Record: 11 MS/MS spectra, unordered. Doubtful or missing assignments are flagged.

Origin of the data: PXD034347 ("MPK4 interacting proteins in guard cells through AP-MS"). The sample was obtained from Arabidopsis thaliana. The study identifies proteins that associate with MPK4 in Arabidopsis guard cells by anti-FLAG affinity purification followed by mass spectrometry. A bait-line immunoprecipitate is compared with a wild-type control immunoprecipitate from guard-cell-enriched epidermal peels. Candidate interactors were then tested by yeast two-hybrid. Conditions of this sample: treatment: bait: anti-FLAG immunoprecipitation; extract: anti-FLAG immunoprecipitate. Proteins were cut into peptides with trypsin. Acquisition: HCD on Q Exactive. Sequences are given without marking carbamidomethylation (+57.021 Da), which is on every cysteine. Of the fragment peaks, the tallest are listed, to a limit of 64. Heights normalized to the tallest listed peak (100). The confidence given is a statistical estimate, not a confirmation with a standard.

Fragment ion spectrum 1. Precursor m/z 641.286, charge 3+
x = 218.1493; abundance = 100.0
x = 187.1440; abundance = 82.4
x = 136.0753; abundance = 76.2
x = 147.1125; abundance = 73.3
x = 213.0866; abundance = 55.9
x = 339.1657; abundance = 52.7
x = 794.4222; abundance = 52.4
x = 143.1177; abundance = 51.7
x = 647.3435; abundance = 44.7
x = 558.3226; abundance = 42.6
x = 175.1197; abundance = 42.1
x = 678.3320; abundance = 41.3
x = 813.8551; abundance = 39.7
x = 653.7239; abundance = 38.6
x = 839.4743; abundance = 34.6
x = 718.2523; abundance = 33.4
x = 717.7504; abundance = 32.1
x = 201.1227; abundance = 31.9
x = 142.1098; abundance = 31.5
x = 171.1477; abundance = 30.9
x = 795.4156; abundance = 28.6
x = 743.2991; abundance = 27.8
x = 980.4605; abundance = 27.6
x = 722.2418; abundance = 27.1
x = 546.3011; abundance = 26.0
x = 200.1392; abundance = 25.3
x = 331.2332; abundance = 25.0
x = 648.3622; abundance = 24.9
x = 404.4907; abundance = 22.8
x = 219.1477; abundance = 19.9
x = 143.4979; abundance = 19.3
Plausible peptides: unassigned

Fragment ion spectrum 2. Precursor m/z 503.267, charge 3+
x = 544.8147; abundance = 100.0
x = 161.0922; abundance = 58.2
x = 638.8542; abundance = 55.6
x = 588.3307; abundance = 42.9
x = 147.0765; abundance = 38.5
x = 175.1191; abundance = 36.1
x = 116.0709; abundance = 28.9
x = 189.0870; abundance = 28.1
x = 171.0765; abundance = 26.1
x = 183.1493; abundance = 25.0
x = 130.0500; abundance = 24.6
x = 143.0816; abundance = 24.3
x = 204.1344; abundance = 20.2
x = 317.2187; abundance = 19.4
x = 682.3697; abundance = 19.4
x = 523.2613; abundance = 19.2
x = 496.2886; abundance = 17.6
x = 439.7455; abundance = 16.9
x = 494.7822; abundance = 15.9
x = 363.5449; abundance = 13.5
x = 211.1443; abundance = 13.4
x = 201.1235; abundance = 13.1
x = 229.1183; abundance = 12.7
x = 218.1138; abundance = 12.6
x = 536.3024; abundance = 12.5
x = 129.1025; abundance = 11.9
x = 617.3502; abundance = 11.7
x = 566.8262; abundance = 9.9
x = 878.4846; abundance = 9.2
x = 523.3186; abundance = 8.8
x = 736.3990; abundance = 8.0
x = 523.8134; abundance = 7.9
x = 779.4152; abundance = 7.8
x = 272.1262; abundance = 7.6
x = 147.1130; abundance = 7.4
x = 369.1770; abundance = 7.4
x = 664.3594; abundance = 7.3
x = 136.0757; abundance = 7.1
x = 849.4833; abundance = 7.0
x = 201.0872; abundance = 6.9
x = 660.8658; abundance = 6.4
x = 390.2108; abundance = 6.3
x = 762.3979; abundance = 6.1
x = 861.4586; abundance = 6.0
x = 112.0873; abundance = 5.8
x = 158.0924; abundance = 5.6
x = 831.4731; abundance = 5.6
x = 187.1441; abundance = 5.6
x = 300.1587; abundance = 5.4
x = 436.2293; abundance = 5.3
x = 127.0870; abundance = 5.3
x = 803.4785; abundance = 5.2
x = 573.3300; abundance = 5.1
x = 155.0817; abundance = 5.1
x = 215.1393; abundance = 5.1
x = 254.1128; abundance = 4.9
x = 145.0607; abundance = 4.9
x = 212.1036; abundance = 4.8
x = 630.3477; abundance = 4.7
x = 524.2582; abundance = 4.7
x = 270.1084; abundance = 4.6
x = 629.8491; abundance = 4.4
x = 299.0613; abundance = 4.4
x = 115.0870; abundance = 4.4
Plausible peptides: no peptide assigned

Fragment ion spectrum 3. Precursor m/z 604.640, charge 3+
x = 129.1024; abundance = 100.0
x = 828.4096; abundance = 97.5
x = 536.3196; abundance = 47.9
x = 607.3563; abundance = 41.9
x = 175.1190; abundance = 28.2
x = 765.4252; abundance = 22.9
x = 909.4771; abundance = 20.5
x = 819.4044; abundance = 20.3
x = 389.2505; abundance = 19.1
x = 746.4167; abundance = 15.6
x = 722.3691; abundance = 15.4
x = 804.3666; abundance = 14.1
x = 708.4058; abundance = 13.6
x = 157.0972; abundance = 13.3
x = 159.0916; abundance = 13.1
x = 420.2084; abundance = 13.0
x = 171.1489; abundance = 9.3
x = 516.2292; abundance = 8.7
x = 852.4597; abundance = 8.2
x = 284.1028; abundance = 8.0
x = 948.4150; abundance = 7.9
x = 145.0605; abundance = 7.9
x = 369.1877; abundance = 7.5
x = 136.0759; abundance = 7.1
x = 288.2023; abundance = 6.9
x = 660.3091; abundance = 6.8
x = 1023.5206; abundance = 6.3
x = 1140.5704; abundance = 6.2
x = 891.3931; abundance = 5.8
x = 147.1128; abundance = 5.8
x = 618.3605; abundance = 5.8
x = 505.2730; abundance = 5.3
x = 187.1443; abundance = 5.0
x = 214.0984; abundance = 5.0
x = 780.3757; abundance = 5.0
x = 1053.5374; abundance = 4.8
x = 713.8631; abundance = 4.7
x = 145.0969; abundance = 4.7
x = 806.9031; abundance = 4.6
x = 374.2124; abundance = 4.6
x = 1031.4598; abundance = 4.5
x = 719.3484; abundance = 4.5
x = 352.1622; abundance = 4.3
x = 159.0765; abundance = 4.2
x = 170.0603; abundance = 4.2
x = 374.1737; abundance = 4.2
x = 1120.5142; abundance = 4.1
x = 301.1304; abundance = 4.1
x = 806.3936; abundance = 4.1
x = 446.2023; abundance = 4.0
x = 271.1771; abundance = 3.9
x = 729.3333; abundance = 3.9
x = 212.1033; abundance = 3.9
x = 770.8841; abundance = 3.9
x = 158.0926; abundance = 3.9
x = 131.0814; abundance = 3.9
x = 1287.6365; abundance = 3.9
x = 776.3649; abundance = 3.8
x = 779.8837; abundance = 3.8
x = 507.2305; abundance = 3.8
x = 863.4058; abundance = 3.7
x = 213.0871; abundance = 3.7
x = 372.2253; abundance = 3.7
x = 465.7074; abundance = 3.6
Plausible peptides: none found

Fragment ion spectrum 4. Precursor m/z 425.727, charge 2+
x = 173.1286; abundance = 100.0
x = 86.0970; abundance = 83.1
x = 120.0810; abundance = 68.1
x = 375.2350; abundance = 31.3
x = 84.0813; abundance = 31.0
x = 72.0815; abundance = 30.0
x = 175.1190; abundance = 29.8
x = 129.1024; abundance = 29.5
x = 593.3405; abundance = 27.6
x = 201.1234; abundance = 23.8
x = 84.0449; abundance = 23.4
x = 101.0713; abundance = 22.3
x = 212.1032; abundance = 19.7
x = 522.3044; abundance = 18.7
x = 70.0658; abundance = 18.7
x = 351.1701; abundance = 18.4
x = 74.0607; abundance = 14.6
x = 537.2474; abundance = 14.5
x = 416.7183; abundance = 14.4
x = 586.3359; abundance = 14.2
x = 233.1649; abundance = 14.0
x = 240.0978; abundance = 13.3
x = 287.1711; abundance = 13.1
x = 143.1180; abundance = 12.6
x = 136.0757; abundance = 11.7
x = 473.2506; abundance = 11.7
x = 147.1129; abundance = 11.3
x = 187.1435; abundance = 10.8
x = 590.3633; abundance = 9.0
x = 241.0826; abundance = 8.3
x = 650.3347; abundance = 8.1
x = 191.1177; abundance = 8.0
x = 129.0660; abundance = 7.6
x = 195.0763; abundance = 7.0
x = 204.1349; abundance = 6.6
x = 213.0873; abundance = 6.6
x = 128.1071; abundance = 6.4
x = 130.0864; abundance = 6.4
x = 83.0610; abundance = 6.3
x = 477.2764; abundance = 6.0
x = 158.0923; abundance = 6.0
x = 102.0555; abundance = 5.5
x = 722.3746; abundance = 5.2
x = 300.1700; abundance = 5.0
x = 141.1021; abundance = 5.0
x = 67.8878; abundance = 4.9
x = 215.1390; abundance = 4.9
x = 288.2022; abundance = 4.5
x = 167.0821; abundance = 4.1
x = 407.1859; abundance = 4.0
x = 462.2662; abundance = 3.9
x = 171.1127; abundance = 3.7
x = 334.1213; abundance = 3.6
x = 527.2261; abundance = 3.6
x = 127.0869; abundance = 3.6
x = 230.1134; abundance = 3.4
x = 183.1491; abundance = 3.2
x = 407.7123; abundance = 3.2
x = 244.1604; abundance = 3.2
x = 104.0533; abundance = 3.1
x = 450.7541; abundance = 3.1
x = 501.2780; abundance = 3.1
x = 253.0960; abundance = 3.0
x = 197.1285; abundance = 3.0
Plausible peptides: {"TVIWM[Oxidation]GK": "85%"}
Identified fragments: y1+ (147.1129), y2+ (204.1349), y3+ (351.1701), y4+ (537.2474), y5+ (650.3347), b2+ (201.1234), y1-H2O+ (129.1024), y1-NH3+ (130.0864), y3-CH4SO+ (287.1711), y4-CH4SO+ (473.2506), y5-CH4SO+ (586.3359), a1+ (74.0607), a2+ (173.1286), Imm-V (72.0815), Imm-K-NH3 (84.0813), Imm-L/I (86.0970), Imm-M (104.0533)

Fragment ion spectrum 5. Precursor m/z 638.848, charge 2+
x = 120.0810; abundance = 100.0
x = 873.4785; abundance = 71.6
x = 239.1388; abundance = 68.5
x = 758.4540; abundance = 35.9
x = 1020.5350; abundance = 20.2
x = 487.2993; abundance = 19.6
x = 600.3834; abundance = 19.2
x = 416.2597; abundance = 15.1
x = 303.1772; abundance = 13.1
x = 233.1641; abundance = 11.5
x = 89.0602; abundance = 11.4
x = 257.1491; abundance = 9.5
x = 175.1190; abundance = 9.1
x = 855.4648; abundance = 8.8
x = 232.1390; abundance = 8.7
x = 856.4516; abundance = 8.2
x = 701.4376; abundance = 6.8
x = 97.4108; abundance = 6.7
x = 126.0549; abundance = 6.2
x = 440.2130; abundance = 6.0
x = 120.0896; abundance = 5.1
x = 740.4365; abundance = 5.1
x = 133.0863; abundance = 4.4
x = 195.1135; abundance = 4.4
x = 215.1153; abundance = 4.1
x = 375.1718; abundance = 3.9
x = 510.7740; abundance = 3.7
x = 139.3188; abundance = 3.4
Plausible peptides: not identified

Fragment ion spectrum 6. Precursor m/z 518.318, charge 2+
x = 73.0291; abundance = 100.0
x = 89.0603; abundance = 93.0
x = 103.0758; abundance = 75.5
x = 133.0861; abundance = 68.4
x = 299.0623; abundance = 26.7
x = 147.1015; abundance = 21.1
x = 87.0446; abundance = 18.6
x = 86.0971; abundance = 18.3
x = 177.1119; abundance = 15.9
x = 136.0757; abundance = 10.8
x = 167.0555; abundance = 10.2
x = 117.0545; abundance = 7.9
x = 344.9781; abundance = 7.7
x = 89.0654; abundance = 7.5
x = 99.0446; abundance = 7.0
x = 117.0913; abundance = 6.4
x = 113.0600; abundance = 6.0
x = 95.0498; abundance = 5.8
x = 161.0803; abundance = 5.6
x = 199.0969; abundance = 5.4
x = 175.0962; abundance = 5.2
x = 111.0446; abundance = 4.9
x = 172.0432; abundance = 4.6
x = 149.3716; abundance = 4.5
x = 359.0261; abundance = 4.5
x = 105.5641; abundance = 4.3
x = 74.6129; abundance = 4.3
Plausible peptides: no reliable match

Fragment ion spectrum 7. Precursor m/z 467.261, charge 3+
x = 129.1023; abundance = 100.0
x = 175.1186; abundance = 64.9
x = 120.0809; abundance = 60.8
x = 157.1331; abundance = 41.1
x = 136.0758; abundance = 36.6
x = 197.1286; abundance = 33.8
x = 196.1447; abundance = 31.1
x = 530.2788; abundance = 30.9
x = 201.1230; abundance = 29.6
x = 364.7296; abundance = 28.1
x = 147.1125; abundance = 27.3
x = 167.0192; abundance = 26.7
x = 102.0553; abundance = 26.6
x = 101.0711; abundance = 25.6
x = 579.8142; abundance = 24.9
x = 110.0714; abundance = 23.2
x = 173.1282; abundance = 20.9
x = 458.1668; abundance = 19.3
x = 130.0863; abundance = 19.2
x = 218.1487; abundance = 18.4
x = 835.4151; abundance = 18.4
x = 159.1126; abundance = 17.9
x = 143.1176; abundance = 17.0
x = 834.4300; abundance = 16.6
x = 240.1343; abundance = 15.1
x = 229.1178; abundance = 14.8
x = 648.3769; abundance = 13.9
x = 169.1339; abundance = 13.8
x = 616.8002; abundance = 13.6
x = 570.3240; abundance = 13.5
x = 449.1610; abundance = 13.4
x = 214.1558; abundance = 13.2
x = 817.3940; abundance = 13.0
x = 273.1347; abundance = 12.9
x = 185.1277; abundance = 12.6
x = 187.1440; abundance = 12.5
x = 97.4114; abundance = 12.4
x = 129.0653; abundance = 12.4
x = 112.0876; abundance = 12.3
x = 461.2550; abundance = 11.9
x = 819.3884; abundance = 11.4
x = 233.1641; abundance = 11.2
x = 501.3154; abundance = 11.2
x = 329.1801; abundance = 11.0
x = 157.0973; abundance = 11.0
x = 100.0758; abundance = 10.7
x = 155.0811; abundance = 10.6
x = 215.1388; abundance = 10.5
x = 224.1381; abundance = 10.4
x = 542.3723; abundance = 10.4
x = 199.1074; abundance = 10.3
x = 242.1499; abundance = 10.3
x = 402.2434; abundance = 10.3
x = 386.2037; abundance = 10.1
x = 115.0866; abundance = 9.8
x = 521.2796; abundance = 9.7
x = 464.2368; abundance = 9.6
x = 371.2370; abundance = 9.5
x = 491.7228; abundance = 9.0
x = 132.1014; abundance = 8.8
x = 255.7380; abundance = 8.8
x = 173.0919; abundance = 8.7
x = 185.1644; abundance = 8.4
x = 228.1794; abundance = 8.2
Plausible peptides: none found

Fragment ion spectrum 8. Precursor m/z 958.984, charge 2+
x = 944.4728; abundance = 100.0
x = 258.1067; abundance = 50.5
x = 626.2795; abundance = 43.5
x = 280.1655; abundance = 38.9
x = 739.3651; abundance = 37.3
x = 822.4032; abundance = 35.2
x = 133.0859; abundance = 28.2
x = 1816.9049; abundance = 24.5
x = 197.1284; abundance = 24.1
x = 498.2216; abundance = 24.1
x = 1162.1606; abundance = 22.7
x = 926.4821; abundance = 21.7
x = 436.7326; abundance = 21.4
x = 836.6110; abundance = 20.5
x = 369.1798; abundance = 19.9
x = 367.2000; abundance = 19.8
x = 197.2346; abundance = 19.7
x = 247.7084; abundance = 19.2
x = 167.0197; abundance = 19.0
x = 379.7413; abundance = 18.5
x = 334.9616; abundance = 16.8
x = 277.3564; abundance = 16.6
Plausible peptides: not identified

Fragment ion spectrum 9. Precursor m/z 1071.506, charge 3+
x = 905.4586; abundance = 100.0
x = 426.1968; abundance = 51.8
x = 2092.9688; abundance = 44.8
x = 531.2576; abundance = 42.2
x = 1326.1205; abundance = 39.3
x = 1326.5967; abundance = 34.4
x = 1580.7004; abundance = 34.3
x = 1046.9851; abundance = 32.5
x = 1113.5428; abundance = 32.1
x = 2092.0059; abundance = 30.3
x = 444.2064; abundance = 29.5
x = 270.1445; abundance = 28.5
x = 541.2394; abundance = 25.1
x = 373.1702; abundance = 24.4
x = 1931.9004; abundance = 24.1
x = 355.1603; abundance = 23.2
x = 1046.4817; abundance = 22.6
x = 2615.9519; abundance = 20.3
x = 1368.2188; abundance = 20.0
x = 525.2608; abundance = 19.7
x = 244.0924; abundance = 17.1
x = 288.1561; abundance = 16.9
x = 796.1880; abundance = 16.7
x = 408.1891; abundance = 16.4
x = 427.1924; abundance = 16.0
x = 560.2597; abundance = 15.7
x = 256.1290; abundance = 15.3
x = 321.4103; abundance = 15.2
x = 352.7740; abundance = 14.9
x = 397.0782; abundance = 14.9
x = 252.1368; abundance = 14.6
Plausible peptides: not identified

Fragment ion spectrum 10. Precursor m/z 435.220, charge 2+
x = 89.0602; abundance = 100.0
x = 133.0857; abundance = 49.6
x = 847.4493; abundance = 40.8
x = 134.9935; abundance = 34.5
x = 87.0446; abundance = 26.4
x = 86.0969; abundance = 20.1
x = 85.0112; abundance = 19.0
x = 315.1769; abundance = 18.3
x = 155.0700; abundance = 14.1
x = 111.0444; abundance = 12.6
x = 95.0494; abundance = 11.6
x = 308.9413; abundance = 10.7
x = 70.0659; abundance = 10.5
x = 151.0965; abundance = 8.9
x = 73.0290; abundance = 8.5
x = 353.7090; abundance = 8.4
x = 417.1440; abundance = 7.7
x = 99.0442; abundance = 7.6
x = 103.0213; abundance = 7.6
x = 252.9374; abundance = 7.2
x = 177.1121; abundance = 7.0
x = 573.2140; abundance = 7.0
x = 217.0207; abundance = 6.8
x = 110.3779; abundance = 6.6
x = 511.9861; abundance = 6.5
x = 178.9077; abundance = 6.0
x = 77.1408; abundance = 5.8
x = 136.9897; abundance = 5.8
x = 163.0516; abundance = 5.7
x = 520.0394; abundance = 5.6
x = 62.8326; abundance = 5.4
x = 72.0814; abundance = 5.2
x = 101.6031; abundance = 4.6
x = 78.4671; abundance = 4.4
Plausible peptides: no peptide assigned

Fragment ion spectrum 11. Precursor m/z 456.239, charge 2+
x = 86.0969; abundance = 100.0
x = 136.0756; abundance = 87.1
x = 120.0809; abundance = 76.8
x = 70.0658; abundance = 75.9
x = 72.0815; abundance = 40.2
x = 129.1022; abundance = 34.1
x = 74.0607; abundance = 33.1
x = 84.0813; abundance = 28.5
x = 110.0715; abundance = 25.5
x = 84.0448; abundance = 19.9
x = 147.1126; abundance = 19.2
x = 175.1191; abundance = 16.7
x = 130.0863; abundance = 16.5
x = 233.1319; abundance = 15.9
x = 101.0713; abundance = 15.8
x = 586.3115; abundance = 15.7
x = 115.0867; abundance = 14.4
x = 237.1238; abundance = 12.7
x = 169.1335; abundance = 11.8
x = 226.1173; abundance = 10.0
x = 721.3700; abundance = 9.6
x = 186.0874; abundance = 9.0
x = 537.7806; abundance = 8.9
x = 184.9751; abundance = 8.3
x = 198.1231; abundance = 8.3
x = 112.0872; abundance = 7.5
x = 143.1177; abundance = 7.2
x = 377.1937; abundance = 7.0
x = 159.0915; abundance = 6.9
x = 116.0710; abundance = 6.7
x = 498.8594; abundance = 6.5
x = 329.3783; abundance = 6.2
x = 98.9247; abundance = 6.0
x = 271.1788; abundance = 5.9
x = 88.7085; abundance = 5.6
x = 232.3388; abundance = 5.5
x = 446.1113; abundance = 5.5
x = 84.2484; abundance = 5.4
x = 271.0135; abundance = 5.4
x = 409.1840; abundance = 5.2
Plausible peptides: unknown